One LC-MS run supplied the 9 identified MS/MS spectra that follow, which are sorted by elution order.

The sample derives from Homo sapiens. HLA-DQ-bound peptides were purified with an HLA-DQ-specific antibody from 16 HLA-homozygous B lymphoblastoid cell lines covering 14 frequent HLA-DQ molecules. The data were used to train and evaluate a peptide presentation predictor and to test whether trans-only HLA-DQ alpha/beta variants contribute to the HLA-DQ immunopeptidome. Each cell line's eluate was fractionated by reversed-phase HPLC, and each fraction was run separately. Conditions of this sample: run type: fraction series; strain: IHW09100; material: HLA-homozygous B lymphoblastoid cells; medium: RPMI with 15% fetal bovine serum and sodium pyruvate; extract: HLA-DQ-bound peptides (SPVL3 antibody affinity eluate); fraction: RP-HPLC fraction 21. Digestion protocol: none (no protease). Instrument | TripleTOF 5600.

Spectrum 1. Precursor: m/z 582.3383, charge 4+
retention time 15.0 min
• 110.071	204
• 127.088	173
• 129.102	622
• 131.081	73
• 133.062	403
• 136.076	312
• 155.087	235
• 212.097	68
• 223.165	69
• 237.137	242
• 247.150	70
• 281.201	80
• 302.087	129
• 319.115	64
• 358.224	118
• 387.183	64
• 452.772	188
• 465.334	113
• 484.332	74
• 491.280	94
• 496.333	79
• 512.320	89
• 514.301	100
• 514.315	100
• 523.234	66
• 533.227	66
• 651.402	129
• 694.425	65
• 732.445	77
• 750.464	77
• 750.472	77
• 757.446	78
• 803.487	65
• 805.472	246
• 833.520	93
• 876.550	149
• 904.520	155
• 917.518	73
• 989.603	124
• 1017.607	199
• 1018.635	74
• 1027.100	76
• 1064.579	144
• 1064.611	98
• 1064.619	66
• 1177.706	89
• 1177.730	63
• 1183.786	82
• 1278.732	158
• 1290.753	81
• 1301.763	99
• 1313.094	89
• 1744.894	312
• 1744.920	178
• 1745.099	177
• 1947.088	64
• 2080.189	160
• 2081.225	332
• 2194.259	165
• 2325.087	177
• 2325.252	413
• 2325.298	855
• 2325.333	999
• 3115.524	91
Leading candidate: GPGTKKVHVIFNYKGKNVLIN - good, 90%
Molecular formula: C108H176N30O27 | Precursor error: -3.4 ppm
Ions assigned:
- immonium H, 110.071
- a(2), 127.088
- y(1), 133.062
- immonium Y, 136.076
- b(2), 155.087
- b(3), 212.097
- b(9)++, 452.772
- int(PGTKK), 512.320
- b(7)-NH3, 651.402
- b(19)+++, 694.425
- y(7), 757.446
- b(8), 805.472
- a(9), 876.550
- b(9), 904.520
- b(10), 1017.607
- b(12), 1278.732
- b(19), 2081.225
- b(20), 2194.259

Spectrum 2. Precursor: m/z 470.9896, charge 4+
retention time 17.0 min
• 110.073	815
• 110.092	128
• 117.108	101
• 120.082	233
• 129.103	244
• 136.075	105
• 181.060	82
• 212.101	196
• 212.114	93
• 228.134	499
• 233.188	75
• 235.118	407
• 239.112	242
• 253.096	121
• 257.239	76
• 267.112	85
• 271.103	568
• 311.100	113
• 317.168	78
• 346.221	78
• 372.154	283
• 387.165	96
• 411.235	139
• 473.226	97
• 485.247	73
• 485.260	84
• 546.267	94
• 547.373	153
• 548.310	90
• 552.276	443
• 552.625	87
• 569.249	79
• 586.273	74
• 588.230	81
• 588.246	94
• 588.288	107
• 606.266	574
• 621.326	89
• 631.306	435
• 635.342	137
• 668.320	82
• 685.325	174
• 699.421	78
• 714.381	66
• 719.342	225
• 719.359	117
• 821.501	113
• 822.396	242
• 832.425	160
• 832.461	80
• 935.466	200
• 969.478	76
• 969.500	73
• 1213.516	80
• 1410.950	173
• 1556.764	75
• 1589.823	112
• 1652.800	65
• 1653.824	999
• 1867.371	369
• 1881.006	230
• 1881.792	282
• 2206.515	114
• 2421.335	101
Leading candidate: VQPNM(ox)LNVHLLPHTHD - firm, 99%
Molecular formula: C82H129N25O24S | Precursor error: -3.7 ppm
Ions assigned:
- immonium H, 110.073
- b(2), 228.134
- y(2)-H2O, 253.096
- y(2), 271.103
- y(3), 372.154
- int(PHTH), 473.226
- y(8)++, 485.247
- b(5)-NH3, 569.249
- b(5), 586.273
- y(5)-H2O, 588.246
- y(5), 606.266
- b(6)-CH4SO, 635.342
- int(PNM(ox)LNV), 685.325
- y(6), 719.342
- y(7), 832.425
- y(8), 969.500
- y(13), 1556.764
- y(14)-CH4SO, 1589.823
- y(14), 1653.824

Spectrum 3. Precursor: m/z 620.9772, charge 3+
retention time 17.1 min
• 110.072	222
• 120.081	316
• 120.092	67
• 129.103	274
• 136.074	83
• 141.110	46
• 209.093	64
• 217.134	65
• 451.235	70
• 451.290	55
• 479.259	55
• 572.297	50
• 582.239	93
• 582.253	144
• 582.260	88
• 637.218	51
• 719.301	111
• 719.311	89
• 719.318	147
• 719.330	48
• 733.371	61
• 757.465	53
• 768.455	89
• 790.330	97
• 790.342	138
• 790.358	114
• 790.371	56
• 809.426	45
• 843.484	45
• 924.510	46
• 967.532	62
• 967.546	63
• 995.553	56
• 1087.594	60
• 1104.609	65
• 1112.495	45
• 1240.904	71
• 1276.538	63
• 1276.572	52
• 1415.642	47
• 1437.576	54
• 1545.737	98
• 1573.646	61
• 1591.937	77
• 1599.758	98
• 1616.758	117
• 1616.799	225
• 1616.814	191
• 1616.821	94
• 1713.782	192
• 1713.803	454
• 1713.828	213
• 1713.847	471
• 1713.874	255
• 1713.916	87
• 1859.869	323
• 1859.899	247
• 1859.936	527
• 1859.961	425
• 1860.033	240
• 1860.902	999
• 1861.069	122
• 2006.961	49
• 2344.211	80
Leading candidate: FPALRPGGFQAHYRDE - firm, 99%
Molecular formula: C85H121N25O23 | Precursor error: +1.6 ppm
Ions assigned:
- immonium H, 110.072
- immonium F, 120.081
- immonium Y, 136.074
- a(2), 217.134
- y(4), 582.253
- y(5), 719.311
- y(6), 790.342
- y(11), 1276.572
- y(12)-NH3, 1415.642
- y(14)-NH3, 1599.758
- y(14), 1616.799
- y(15), 1713.847
- b(15), 1713.874
- precursor, 1860.902

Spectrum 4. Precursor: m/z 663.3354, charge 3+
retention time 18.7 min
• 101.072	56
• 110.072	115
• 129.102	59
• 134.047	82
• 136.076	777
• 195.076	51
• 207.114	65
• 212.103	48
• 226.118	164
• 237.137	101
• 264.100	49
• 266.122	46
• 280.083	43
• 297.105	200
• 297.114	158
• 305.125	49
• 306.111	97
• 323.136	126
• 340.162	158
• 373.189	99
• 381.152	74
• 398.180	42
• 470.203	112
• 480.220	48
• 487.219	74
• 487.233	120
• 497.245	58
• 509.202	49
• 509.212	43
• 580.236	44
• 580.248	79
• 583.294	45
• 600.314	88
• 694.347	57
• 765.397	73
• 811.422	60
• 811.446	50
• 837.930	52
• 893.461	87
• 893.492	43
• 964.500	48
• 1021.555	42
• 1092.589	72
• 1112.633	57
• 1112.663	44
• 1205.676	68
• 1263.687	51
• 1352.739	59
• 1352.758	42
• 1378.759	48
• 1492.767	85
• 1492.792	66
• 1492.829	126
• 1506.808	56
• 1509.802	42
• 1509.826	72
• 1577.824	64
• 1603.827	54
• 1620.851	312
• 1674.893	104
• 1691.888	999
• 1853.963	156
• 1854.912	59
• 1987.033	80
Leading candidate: NPQFIKATIVHQDQAYD - firm, 99%
Molecular formula: C89H134N24O28 | Precursor error: +2.2 ppm
Ions assigned:
- immonium Q, 101.072
- immonium H, 110.072
- y(1), 134.047
- immonium Y, 136.076
- b(2)-NH3, 195.076
- b(2), 212.103
- int(PQ), 226.118
- int(VH), 237.137
- int(HQ), 266.122
- y(2), 297.105
- b(3)-NH3, 323.136
- b(3), 340.162
- int(PQF), 373.189
- int(HQD), 381.152
- b(4)-NH3, 470.203
- int(VHQD), 480.220
- b(4), 487.233
- int(HQDQ), 509.212
- b(5)-NH3, 583.294
- b(5), 600.314
- b(15)-NH3++, 837.930
- b(13), 1492.792
- b(14)-NH3, 1603.827
- b(14), 1620.851
- b(15), 1691.888

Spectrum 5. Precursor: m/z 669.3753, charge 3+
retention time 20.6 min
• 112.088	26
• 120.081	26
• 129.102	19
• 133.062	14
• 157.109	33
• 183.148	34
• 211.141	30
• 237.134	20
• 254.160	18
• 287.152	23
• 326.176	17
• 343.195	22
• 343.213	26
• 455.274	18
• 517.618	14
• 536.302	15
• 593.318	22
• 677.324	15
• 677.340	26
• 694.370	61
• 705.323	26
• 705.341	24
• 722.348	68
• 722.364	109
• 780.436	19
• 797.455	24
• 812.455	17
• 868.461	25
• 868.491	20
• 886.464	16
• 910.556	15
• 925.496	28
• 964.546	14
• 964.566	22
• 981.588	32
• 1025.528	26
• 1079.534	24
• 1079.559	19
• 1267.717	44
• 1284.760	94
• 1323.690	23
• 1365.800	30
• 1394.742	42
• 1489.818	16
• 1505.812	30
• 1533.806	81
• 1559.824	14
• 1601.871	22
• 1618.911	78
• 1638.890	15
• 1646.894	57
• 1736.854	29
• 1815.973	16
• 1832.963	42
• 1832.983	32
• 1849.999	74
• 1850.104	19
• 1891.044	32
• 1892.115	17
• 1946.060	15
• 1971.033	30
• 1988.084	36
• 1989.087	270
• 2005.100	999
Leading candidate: RPPGQGEFRALNARLPLN - firm, 99%
Molecular formula: C88H144N30O24 | Precursor error: +3.5 ppm
Ions assigned:
- immonium R-NH3, 112.088
- immonium F, 120.081
- y(1), 133.062
- b(2)-NH3, 237.134
- b(2), 254.160
- y(3)-NH3, 326.176
- y(3), 343.195
- int(RALN), 455.274
- b(5), 536.302
- b(6), 593.318
- a(7), 694.370
- b(7)-NH3, 705.323
- b(7), 722.364
- y(7)-NH3, 780.436
- y(7), 797.455
- y(16)-NH3++, 868.461
- y(8), 910.556
- y(17)++, 925.496
- y(9)-NH3, 964.566
- y(9), 981.588
- b(9), 1025.528
- b(10)-NH3, 1079.534
- y(11)-NH3, 1267.717
- y(11), 1284.760
- b(12), 1323.690
- b(13), 1394.742
- b(14)-NH3, 1533.806
- y(15)-NH3, 1638.890
- b(15)-NH3, 1646.894
- y(17)-NH3, 1832.983
- y(17), 1849.999

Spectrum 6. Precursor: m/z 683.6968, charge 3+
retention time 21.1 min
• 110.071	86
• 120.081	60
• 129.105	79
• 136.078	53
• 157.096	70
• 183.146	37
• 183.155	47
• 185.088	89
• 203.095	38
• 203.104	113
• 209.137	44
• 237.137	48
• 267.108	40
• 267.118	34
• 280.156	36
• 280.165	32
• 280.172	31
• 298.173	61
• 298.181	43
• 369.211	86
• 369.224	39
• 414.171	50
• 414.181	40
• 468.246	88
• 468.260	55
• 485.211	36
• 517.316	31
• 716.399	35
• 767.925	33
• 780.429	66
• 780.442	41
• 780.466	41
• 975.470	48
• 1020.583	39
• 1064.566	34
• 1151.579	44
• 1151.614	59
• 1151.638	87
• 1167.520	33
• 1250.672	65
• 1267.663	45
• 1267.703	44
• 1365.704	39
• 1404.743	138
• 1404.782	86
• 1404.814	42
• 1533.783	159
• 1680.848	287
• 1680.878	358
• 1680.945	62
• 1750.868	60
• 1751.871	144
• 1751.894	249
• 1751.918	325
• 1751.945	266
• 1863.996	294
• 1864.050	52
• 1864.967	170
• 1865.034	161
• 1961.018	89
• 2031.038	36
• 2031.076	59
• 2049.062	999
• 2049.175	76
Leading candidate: SPLAFEHVMTRGVRPPAPS - firm, 99%
Molecular formula: C91H145N27O25S | Precursor error: +2.9 ppm
Ions assigned:
- immonium H, 110.071
- immonium F, 120.081
- a(2), 157.096
- b(2), 185.088
- y(2), 203.104
- b(3)-H2O, 280.165
- b(3), 298.173
- b(4), 369.211
- int(FEH), 414.171
- y(5), 468.246
- int(AFEH), 485.211
- y(8), 780.442
- y(10)-NH3, 1020.583
- y(11)-NH3, 1151.614
- y(12)-NH3, 1250.672
- y(12), 1267.703
- y(13), 1404.743
- y(14), 1533.783
- y(15), 1680.878
- y(16), 1751.894
- y(17), 1864.967
- precursor, 2049.062

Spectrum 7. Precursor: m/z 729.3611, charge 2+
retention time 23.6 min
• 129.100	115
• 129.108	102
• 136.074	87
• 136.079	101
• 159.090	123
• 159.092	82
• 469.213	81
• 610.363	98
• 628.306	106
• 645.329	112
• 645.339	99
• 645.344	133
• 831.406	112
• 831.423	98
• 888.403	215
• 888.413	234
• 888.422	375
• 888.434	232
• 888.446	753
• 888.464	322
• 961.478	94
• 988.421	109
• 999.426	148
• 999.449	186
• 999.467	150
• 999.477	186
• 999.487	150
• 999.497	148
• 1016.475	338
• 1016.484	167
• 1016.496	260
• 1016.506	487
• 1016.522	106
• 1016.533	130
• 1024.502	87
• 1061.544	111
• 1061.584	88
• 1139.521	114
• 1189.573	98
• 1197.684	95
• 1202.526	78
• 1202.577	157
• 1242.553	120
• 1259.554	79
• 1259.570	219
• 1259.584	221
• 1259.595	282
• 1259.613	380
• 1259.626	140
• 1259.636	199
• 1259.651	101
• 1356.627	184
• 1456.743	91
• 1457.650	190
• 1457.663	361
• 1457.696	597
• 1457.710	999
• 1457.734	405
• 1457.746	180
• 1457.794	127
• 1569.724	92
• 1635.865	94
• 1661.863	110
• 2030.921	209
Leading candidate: TPGWQGWNNRIE - good, 90%
Molecular formula: C65H92N20O19 | Precursor error: +15.7 ppm
Ions assigned:
- immonium W, 159.092
- y(5)-NH3, 628.306
- y(5), 645.329
- y(6), 831.406
- y(7), 888.434
- y(8)-NH3, 999.467
- y(8), 1016.496
- y(9), 1202.577
- y(10)-NH3, 1242.553
- y(10), 1259.595
- y(11), 1356.627
- precursor, 1457.696

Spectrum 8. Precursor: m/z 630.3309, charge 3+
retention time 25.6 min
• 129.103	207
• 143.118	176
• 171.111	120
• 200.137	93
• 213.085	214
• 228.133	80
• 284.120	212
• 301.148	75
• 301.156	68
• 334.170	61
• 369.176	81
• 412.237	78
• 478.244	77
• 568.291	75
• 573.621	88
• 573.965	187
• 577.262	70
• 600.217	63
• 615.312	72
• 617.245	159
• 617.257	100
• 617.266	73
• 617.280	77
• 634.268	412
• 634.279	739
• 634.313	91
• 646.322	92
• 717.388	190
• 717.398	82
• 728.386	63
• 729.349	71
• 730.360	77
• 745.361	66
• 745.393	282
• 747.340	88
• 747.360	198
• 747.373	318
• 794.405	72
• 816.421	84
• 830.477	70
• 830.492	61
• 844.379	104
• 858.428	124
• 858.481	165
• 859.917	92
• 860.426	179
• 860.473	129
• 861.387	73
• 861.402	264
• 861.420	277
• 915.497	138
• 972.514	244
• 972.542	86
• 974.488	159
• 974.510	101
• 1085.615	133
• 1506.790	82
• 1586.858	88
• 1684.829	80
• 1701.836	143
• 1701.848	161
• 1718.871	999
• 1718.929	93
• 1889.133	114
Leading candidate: VAPDAKSFVLNLGKDSNN - good, 90%
Molecular formula: C82H133N23O28 | Precursor error: +1.0 ppm
Ions assigned:
- a(2), 143.118
- b(2), 171.111
- int(AK), 200.137
- int(PD), 213.085
- int(LN), 228.133
- int(APD), 284.120
- int(GKD), 301.148
- int(SFV), 334.170
- y(16)+++, 573.621
- y(5), 577.262
- y(6)-NH3, 617.257
- y(6), 634.279
- int(PDAKSF), 646.322
- y(7)-H2O, 729.349
- y(14)-NH3++, 745.393
- y(7), 747.360
- b(8), 816.421
- y(8)-NH3, 844.379
- y(8), 861.402
- b(9), 915.497
- y(9), 974.488
- y(14), 1506.790
- y(16)-NH3, 1701.848
- y(16), 1718.871

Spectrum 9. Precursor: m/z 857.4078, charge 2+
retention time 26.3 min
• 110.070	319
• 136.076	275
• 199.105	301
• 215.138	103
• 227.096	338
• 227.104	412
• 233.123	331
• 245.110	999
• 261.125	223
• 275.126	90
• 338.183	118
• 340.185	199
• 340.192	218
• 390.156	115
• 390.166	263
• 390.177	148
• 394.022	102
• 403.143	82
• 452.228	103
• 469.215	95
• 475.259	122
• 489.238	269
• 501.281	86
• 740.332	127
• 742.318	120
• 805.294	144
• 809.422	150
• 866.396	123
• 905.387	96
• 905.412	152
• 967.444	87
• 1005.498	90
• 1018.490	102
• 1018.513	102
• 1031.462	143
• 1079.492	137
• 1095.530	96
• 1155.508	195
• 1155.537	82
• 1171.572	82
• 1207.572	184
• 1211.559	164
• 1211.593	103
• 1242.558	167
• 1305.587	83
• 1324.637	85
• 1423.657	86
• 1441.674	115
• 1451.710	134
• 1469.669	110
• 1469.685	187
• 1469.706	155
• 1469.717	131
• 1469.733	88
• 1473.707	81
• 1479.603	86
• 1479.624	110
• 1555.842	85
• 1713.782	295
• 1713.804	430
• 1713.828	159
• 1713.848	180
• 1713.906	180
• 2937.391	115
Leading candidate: YPELTGEDIHSLNPE - firm, 99%
Molecular formula: C75H112N18O28 | Precursor error: +6.8 ppm
Ions assigned:
- immonium H, 110.070
- immonium Y, 136.076
- y(2)-H2O, 227.104
- a(2), 233.123
- y(2), 245.110
- b(2), 261.125
- int(IHS), 338.183
- int(PEL), 340.185
- b(3), 390.166
- int(TGED), 403.143
- int(HSLN), 452.228
- y(7), 809.422
- b(8), 905.387
- b(9), 1018.490
- b(10), 1155.537
- y(11), 1211.559
- b(11), 1242.558
- y(12), 1324.637
- b(13)-H2O, 1451.710
- b(13), 1469.685
- precursor, 1713.804